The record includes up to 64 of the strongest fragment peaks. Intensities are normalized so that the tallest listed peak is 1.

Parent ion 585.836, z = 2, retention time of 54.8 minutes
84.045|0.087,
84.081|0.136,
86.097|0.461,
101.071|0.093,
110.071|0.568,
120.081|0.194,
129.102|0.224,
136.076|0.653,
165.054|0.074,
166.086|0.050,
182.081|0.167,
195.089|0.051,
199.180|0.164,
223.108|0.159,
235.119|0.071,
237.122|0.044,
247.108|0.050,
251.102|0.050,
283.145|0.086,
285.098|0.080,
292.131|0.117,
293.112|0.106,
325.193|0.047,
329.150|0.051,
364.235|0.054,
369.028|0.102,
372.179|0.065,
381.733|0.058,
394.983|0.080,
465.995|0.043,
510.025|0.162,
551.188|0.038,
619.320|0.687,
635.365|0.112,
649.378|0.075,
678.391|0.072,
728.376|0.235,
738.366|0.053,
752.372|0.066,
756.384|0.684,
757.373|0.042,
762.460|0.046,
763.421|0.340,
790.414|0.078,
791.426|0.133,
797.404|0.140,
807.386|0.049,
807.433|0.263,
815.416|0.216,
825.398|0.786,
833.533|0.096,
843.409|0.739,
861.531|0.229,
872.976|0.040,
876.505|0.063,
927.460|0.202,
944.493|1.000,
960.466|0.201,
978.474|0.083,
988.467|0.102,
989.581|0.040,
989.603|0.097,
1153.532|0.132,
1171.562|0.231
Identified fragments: 182.081 y(1) +Y, 678.391 y(5), 807.433 y(6) +E, 944.493 y(7) +H, 364.235 b(3) +LLH, 649.378 b(5) +ER, 325.193 b(5)(2+), 762.460 b(6) +I, 381.733 b(6)(2+), 861.531 b(7) +V, 989.581 b(8) +Q, 292.131 y(2)-H2O, 293.112 y(2)-NH3, 790.414 y(6)-NH3, 927.460 y(7)-NH3, 199.180 a(2), 833.533 a(7), 84.045 immonium E-H2O, 86.097 immonium L/I, 101.071 immonium Q, 110.071 immonium H, 136.076 immonium Y
Matches:
#1 LLHERIVQY [high]
PTMs: none
Chemical formula: C54H87N15O14
Cleavages seen: 7 of 8
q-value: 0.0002
Protein match: Mitogen-activated protein kinase kinase kinase 2 (MAP3K2, Q9Y2U5)
Organism: Homo sapiens
Measured neutral mass: 1169.657 Da

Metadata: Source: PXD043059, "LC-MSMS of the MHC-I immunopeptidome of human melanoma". The origin of the sample is Homo sapiens. Sample conditions: extract: MHC class I immunoprecipitated peptides. The peptides were analyzed without enzymatic digestion. The experiment used orbitrap as its mass spectrometer.